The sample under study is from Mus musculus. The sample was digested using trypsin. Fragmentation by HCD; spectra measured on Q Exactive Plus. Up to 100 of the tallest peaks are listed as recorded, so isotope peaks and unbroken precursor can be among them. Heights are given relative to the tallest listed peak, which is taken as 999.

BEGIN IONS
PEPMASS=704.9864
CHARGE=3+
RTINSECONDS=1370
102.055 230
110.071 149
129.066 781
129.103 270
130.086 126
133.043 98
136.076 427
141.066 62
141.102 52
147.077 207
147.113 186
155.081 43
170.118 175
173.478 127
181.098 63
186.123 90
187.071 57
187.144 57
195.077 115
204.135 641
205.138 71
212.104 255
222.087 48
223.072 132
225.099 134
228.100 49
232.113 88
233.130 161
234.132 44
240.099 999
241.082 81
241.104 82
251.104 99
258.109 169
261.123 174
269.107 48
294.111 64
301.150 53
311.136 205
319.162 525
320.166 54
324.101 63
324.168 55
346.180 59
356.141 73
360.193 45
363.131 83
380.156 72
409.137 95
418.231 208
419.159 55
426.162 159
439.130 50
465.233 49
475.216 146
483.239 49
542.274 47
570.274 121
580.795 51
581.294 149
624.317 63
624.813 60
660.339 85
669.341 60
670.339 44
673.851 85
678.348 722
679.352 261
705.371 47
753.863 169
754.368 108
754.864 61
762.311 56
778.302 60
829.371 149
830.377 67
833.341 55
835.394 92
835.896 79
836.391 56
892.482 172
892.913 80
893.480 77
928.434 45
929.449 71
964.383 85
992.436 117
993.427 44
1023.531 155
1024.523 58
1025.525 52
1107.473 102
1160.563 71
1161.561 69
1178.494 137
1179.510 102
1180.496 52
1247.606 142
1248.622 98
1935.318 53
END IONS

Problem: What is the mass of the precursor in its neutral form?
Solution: 2111.937 Da; that is (m/z − 1.00728) times 3.

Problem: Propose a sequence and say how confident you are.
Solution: EQADYC[Carbamidomethyl]VSHMK[hydroxyisobutyryl]PYVDGK
ID confidence: 0.90

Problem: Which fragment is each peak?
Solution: 102.055 (a1) | 110.071 (Imm-H) | 129.103 (y1-H2O) | 130.086 (y1-NH3) | 133.043 (Imm-C(cam)) | 136.076 (Imm-Y) | 147.113 (y1) | 186.123 (y2-H2O) | 187.071 (internal AD) | 204.135 (y2) | 205.138 (y2 iso1) | 225.099 (internal SH) | 233.130 (internal PY-CO) | 234.132 (internal PY-CO iso1) | 240.099 (b2-H2O) | 241.082 (b2-NH3) | 241.104 (b2-H2O iso1) | 258.109 (b2) | 261.123 (internal PY) | 269.107 (internal HM) | 301.150 (a3) | 311.136 (b3-H2O) | 319.162 (y3) | 320.166 (y3 iso1) | 324.101 (internal YC[Carbamidomethyl]) | 324.168 (internal VSH) | 346.180 (internal MK[hydroxyisobutyryl]) | 356.141 (internal SHM) | 360.193 (internal PYV) | 418.231 (y4) | 426.162 (b4-H2O) | 439.130 (internal DYC[Carbamidomethyl]) | 483.239 (internal HMK[hydroxyisobutyryl]) | 570.274 (internal SHMK[hydroxyisobutyryl]) | 580.795 (y9^2) | 581.294 (y5) | 624.317 (y10^2) | 624.813 (y10^2 iso1) | 660.339 (y6-H2O) | 673.851 (y11^2) | 678.348 (y6) | 679.352 (y6 iso1) | 753.863 (y12^2) | 754.368 (y12^2 iso1) | 754.864 (y12^2 iso2) | 835.394 (y13^2) | 835.896 (y13^2 iso1) | 836.391 (y13^2 iso2) | 892.482 (y7) | 892.913 (y14^2) | 893.480 (y7 iso1) | 928.434 (y15^2) | 1023.531 (y8) | 1160.563 (y9) | 1161.561 (y9 iso1) | 1247.606 (y10)

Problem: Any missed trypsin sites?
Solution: No site was missed.

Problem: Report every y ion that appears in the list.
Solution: y1, y2, y3, y4, y5, y6, y7, y8, y9, y10, y11, y12, y13, y14 and y15.

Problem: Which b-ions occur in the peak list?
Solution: b2.

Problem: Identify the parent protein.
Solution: Spectrin alpha chain, non-erythrocytic 1 (Sptan1, P16546), residues 2436 to 2452.